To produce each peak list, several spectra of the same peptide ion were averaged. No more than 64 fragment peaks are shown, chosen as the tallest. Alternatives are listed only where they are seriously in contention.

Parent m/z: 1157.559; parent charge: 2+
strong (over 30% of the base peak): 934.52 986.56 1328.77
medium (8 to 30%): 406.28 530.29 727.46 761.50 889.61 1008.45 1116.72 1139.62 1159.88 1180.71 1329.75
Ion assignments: 889.61 y9; 986.56 y10; 1180.71 y12; 406.28 b4; 934.52 b8; 1328.77 b12; 530.29 y5-NH3; 1116.72 b10-H2O; 1329.75 b12 isotope
Interpretation: GGYQYHLDLSGHPTAGIGDDIK
ID confidence: 0.60

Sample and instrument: Derived from Zea mays. The technique used to fragment the peptides was HCD. Fragment masses are of low resolution, good to about 0.5 m/z.